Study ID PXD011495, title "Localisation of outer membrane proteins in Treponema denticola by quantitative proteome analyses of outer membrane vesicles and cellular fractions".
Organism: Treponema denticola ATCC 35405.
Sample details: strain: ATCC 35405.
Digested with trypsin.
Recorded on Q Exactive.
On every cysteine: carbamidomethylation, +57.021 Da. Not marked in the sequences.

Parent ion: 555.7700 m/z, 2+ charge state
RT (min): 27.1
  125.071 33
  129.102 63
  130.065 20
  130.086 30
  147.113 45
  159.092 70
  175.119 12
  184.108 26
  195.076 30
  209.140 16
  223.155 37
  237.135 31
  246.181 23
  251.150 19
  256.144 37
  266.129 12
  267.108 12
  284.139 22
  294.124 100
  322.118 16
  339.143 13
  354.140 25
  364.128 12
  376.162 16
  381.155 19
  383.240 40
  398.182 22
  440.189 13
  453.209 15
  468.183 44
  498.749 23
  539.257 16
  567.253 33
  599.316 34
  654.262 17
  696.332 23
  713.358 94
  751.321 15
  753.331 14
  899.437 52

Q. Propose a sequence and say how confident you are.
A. NPWNSEHVK [confident, 99%]

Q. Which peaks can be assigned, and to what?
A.
mz,ion
129.102,y1-H2O
130.086,y1-NH3
147.113,y1
159.092,imm(W)
184.108,a2
195.076,b2-NH3
209.140,internal HV-CO
237.135,internal HV
246.181,y2
256.144,internal PW-CO
267.108,internal EH
284.139,internal PW
354.140,internal SEH
381.155,b3-NH3
383.240,y3
398.182,b3
453.209,internal SEHV
468.183,internal NSEH
498.749,y8++
599.316,y5
696.332,y6-NH3
713.358,y6
751.321,internal PWNSEH
899.437,y7

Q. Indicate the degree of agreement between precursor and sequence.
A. Compared with the calculated m/z (555.7700), the error amounts to 0.0 ppm.

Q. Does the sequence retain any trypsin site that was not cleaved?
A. Missed cleavages: none.